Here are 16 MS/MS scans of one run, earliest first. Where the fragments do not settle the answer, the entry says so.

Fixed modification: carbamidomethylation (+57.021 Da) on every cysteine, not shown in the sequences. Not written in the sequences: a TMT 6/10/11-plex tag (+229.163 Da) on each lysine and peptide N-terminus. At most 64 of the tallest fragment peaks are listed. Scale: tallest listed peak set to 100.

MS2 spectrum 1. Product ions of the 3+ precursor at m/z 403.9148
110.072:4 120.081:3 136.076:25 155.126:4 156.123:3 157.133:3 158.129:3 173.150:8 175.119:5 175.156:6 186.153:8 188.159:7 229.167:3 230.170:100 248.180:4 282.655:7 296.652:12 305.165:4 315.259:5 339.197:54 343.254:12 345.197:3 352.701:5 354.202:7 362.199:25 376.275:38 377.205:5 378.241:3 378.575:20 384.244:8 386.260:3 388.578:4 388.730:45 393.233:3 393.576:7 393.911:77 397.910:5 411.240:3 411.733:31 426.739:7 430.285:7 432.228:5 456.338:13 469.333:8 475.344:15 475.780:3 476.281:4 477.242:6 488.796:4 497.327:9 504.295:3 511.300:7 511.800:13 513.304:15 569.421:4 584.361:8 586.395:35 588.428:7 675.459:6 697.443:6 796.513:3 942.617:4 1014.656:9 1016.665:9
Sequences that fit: unassigned

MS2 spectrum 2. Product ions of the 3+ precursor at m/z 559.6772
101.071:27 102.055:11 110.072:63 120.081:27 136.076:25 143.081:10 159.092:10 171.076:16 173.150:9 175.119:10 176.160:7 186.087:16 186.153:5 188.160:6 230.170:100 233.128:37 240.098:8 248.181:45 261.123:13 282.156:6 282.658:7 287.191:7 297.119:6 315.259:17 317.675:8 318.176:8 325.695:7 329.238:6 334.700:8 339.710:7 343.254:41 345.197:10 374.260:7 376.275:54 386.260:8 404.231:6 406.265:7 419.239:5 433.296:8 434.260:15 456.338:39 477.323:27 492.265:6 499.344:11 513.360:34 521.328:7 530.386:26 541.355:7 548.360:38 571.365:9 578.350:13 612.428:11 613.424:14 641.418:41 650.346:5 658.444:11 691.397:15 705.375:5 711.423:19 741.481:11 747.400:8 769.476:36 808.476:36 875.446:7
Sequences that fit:
1. ILGQQVPYATK selected as M+1 (prob. 99%)
Theoretical neutral mass: 1675.0074 Da
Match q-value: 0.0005
Species: Homo sapiens
Residues whose order the peaks leave open: none
Fragment matches: 101.071 imm(Q), 136.076 imm(Y), 230.170 tag ion, 315.259 a1, 343.254 b1, 376.275 y1, 456.338 b2, 477.323 y2, 513.360 b3, 548.360 y3, 613.424 a4, 641.418 b4, 711.423 y4, 741.481 a5, 769.476 b5, 808.476 y5

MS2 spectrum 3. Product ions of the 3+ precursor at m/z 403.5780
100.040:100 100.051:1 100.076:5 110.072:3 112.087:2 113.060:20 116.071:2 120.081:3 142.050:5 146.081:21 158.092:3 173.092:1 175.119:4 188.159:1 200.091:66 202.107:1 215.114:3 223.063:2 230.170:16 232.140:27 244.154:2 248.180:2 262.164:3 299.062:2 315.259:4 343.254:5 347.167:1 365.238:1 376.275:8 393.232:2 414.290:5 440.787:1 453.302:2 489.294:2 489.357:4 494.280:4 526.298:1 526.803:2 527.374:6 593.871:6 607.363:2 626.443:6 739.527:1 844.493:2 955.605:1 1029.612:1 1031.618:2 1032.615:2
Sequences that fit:
1. IALVITDGR, carrying a sodium ion in place of a proton (+21.982 Da) at an undetermined site (prob. 90%)
Species: Homo sapiens
Fragment matches: 112.087 imm(R-NH3), 158.092 y1-NH3, 175.119 y1, 215.114 y2-NH3, 230.170 tag ion, 232.140 y2, 315.259 a1, 343.254 b1, 414.290 b2, 527.374 b3, 626.443 b4, 739.527 b5

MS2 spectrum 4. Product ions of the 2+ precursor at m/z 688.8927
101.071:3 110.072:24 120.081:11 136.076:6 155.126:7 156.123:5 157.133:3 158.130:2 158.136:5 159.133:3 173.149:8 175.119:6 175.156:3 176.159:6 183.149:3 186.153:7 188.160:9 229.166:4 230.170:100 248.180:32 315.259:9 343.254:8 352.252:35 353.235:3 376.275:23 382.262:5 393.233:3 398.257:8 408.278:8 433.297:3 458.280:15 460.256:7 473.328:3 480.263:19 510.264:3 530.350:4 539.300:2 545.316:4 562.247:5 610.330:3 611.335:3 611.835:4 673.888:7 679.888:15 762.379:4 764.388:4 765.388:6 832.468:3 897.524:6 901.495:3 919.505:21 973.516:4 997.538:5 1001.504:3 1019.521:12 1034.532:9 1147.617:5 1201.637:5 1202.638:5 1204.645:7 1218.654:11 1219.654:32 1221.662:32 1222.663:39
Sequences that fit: none found

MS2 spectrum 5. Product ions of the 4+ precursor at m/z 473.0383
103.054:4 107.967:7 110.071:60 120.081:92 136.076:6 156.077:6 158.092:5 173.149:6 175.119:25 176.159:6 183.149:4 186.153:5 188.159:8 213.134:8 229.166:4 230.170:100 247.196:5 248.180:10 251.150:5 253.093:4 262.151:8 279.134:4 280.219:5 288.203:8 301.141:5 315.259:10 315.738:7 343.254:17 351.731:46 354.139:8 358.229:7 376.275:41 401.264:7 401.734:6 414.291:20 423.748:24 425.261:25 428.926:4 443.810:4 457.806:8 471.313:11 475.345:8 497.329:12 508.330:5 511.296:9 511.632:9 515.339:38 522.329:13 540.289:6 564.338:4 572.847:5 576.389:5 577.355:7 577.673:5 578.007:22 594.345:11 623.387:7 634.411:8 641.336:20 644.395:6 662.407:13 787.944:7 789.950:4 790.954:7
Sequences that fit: unidentified

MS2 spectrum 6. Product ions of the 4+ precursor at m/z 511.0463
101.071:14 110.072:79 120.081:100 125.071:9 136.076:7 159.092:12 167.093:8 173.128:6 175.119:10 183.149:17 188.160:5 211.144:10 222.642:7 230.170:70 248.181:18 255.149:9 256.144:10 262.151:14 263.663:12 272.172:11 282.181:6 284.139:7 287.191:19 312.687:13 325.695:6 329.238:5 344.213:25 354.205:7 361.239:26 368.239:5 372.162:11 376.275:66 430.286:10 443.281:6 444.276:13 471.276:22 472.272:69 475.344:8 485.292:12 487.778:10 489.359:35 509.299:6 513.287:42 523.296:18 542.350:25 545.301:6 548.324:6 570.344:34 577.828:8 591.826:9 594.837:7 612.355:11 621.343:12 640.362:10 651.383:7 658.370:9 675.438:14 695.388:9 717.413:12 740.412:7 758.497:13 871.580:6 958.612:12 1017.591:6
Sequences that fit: unassigned

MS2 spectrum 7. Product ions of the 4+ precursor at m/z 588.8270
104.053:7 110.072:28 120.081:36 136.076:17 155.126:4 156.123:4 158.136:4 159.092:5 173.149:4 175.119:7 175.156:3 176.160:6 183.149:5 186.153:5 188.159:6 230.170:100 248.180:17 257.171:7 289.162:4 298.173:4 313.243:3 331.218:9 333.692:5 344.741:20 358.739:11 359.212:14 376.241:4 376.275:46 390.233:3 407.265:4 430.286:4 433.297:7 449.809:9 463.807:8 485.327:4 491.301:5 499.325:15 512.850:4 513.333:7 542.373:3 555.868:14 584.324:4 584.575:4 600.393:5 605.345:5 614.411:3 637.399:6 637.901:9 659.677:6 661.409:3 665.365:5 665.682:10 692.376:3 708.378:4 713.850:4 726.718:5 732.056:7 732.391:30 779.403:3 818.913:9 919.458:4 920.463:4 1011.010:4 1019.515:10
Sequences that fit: no peptide assigned

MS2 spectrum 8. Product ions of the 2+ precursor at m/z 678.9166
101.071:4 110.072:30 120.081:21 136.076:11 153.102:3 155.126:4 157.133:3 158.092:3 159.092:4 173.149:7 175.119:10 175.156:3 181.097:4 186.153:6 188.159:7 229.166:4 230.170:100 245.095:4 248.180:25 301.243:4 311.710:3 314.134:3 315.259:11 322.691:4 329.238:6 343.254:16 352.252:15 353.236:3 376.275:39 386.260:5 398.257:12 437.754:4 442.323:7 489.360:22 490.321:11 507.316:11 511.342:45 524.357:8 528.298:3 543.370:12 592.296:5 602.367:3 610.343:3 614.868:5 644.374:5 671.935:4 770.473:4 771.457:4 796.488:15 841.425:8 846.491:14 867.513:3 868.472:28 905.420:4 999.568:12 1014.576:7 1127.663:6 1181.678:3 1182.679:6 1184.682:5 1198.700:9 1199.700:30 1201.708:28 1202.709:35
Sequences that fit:
1. IFLQDIK + a sodium ion in place of a proton (+21.982 Da) (site open) (prob. 90%)
Species: Homo sapiens
Fragment matches: 101.071 imm(Q), 120.081 imm(F), 230.170 tag ion, 315.259 a1, 343.254 b1, 376.275 y1, 489.360 y2, 490.321 b2, 867.513 y5, 868.472 b5, 1014.576 y6

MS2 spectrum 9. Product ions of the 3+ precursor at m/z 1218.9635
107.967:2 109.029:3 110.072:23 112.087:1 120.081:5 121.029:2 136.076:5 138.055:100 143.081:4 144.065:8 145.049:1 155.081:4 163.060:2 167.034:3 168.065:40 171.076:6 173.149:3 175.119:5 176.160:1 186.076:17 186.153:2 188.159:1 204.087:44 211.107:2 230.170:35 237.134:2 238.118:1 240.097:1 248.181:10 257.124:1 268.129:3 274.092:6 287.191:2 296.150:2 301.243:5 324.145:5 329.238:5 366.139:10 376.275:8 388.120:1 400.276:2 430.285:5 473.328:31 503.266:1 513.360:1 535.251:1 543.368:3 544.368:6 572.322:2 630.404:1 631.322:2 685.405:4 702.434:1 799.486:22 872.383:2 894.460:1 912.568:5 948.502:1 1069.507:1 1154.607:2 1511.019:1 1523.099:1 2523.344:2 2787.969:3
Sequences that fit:
1. VTISCTGSSSNIGAGYDVHWYQQLPGTAPK selected as M+2 (prob. 85%)
Theoretical neutral mass: 3651.8397 Da
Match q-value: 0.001
Species: Homo sapiens
Residues whose order the peaks leave open: C5-G7, S8-Q23, G26-T27
Fragment matches: 110.072 imm(H), 136.076 imm(Y), 230.170 tag ion, 301.243 a1, 329.238 b1, 376.275 y1, 430.285 b2, 473.328 y2, 543.368 b3, 544.368 y3, 630.404 b4, 685.405 y5-NH3, 702.434 y5, 799.486 y6, 912.568 y7, 948.502 b7

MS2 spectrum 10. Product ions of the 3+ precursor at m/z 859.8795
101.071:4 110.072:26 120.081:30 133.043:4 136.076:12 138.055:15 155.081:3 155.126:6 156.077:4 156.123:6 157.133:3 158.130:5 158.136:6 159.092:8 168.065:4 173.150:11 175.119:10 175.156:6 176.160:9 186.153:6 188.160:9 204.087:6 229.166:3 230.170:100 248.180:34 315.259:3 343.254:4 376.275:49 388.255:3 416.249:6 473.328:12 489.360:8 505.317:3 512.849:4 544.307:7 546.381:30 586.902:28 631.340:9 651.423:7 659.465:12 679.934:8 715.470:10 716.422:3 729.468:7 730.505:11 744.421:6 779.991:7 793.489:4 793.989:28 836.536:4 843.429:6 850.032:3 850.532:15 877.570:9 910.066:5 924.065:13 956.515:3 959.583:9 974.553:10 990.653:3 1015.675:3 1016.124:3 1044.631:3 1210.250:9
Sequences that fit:
1. KLKDEGVELFAIGIK selected as M+1 (prob. 99%)
Theoretical neutral mass: 2575.6124 Da
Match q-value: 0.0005
Species: Homo sapiens
Residues whose order the peaks leave open: K1-D4
Fragment matches: 120.081 imm(F), 230.170 tag ion, 376.275 y1, 489.360 y2, 546.381 y3, 586.902 b4(2+), 651.423 b5(2+), 659.465 y4, 679.934 b6(2+), 729.468 b7(2+), 730.505 y5, 793.989 b8(2+), 850.532 b9(2+), 877.570 y6, 924.065 b10(2+), 959.583 b11(2+), 990.653 y7, 1016.124 b12(2+), 1044.631 b13(2+)

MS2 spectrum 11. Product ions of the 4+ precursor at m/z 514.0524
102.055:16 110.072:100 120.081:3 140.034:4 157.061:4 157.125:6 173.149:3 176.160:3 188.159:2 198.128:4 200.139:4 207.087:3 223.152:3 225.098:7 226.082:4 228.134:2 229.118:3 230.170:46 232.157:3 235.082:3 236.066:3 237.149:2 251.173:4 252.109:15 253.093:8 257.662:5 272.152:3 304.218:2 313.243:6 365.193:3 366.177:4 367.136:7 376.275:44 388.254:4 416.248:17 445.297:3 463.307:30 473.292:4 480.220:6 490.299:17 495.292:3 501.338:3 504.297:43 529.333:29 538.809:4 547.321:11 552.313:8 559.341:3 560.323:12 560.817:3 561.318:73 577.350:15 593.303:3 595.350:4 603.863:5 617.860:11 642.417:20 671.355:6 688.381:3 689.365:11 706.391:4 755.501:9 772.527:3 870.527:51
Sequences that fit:
1. WLILDHNLLENSK (prob. 99%)
Theoretical neutral mass: 2052.1774 Da
Mass error: +1.5 ppm
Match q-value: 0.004
Species: Homo sapiens
Cleavage: one end was not made by the enzyme
Residues whose order the peaks leave open: none
Fragment matches: 102.055 imm(E), 110.072 imm(H), 200.139 int(NL-CO), 223.152 y2-H2O(2+), 225.098 int(DH-CO), 228.134 int(NL), 229.118 int(LD), 230.170 tag ion, 232.157 y2(2+), 252.109 int(HN), 253.093 int(DH), 365.193 int(HNL), 366.177 int(LDH), 367.136 int(DHN), 376.275 y1, 388.254 a1, 416.248 b1, 445.297 y2-H2O, 463.307 y2, 480.220 int(LDHN), 495.292 b6-H2O(2+), 501.338 a2, 504.297 b6(2+), 529.333 b2, 552.313 b7-H2O(2+), 559.341 y3-H2O, 560.323 y3-NH3, 561.318 b7(2+), 577.350 y3, 617.860 b8(2+), 642.417 b3, 688.381 y4-H2O, 689.365 y4-NH3, 706.391 y4, 755.501 b4, 870.527 b5

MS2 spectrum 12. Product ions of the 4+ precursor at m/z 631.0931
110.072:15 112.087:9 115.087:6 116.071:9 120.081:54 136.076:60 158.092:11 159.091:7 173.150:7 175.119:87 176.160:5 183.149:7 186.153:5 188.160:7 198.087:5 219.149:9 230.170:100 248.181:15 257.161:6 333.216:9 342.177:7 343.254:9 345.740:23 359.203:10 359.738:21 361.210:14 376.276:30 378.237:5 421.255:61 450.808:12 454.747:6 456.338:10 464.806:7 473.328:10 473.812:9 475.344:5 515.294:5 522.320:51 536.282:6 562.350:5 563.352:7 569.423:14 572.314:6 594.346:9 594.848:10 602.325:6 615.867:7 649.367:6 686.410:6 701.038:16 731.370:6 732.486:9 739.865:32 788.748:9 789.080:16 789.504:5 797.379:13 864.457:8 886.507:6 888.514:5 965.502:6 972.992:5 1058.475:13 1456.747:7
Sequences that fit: unassigned

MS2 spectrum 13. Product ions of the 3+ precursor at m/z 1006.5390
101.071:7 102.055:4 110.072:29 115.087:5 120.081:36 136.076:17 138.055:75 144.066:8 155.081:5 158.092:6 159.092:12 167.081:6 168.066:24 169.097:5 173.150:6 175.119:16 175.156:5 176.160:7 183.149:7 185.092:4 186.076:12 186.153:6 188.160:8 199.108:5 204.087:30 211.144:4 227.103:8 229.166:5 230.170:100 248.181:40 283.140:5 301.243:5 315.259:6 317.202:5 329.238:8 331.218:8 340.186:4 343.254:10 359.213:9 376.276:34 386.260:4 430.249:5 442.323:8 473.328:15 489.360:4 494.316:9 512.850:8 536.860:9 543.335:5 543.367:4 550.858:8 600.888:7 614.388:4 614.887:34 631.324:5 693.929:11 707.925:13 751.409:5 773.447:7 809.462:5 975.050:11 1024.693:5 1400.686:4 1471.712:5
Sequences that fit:
1. EAIKSLQWMAGGTFTGEALQYTR selected as M+1 (prob. 99%)
Theoretical neutral mass: 3015.5894 Da
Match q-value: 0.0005
Species: Homo sapiens
Residues whose order the peaks leave open: K4-S5, G11-E17, A18-T22
Fragment matches: 101.071 imm(Q), 102.055 imm(E), 120.081 imm(F), 136.076 imm(Y), 158.092 y1-NH3, 159.092 imm(W), 175.119 y1, 230.170 tag ion, 331.218 a1, 359.213 b1, 430.249 b2, 494.316 b5(2+), 543.335 b3, 550.858 b6(2+), 614.887 b7(2+), 707.925 b8(2+), 751.409 y6, 773.447 b9(2+), 1400.686 y13, 1471.712 y14

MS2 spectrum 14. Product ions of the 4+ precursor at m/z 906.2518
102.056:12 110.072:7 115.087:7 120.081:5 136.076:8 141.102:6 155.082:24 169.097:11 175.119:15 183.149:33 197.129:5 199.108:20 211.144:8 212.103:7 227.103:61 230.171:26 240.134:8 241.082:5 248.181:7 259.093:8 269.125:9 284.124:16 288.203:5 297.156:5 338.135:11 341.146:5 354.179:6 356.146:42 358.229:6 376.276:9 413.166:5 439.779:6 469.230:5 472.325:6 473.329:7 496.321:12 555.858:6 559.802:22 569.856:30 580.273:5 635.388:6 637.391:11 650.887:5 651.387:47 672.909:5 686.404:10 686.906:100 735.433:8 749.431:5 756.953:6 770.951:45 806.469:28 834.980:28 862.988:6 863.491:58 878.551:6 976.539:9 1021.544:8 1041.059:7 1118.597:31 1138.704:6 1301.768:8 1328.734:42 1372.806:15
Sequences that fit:
1. QYKLFYAPAAGGPEELVPIPGNTNYAILR selected as M+1 (prob. 99%)
Theoretical neutral mass: 3619.9808 Da
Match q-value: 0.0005
Species: Homo sapiens
Residues whose order the peaks leave open: Y2-K3, P13-E14, L16-V17, P18-I19, G21-T23, A26-I27
Fragment matches: 102.056 imm(E), 120.081 imm(F), 136.076 imm(Y), 141.102 int(AP-CO), 155.082 int(GP), 169.097 int(AP), 175.119 y1, 183.149 int(PI-CO), 197.129 int(VP), 199.108 int(PE-CO), 211.144 int(PI), 212.103 int(GGP), 227.103 int(PE), 230.171 tag ion, 240.134 int(APA), 241.082 int(EE-H2O), 259.093 int(EE), 269.125 int(PGN), 284.124 int(GPE), 288.203 y2, 297.156 int(PAAG), 338.135 int(PEE-H2O), 341.146 int(GGPE), 354.179 int(PAAGG), 356.146 int(PEE), 358.229 b1, 413.166 int(GPEE), 439.779 b3(2+), 469.230 int(PEEL), 472.325 y4, 496.321 b4(2+), 559.802 y10(2+), 569.856 b5(2+), 635.388 y5, 651.387 b6(2+), 686.906 b7(2+), 735.433 b8(2+), 749.431 y6, 770.951 b9(2+), 806.469 b10(2+), 834.980 b11(2+), 863.491 b12(2+), 878.551 b3, 976.539 b14(2+), 1021.544 y9, 1041.059 b15(2+), 1118.597 y10, 1138.704 b5, 1301.768 b6, 1328.734 y12, 1372.806 b7

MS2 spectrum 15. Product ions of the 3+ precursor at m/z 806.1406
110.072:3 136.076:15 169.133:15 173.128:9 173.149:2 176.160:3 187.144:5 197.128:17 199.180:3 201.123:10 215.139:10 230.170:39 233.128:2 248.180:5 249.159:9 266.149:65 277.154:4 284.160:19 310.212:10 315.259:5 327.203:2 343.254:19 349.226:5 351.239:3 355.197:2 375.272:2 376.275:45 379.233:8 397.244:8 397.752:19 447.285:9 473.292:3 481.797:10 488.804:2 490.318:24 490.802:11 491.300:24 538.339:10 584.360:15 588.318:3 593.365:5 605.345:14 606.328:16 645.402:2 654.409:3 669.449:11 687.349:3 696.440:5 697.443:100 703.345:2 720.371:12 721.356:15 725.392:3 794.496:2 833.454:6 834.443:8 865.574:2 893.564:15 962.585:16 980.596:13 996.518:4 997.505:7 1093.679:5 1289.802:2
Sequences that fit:
1. LPSGLPVSLLTLYLDNN(+0.98)K (prob. 65%)
2. LPSGLPVSLLTLYLDN(+0.98)NK (prob. 35%)
Species: Homo sapiens
Fragment matches (best match): 136.076 imm(Y), 169.133 int(PV-CO), 173.128 int(SL-CO), 187.144 int(LT-CO), 197.128 int(PV), 201.123 int(SL), 215.139 int(LT), 230.170 tag ion, 249.159 int(LY-CO), 266.149 int(PVS-H2O), 277.154 int(LY), 284.160 int(PVS), 310.212 int(LPV), 315.259 a1, 343.254 b1, 355.197 int(PSGL), 376.275 y1, 397.244 int(LPVS), 473.292 y2-H2O, 491.300 y2, 584.360 b4, 588.318 y3-NH3, 605.345 y3, 669.449 a5, 697.443 b5, 703.345 y4-NH3, 720.371 y4, 794.496 b6, 833.454 y5, 865.574 a7, 893.564 b7, 962.585 b8-H2O, 980.596 b8, 996.518 y6, 1093.679 b9, 1289.802 b11-H2O

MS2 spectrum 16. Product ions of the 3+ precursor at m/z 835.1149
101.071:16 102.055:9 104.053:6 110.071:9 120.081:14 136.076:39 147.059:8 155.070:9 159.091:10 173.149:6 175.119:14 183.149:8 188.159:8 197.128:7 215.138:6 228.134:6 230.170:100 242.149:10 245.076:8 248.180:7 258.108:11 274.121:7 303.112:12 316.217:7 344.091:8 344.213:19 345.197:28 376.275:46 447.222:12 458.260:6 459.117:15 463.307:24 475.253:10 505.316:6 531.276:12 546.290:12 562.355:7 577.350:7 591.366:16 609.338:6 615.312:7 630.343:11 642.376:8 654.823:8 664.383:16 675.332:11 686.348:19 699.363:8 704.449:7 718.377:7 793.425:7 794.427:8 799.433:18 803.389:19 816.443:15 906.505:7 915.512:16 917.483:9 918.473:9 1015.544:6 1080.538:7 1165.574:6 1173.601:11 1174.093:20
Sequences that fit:
1. NMAEQIIQEIYSQIQSK with a sodium ion in place of a proton (+21.982 Da); the site is not settled (prob. 90%)
Species: Homo sapiens
Fragment matches: 101.071 imm(Q), 102.055 imm(E), 104.053 imm(M), 136.076 imm(Y), 230.170 tag ion, 316.217 a1, 344.213 b1, 376.275 y1, 463.307 y2, 475.253 b2, 546.290 b3, 591.366 y3, 675.332 b4, 704.449 y4, 794.427 y11(2+), 803.389 b5

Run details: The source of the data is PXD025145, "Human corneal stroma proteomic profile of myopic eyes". The sample material stems from Homo sapiens. Sample details: run type: fraction series; material: corneal stroma tissue (surgical lenticule); clinical group: myopia; tmt channels: low myopia (3 pools) and high myopia (3 pools); fraction: fraction 14. Protease: trypsin. The fragmentation method was HCD, and the measurements were made on Q Exactive.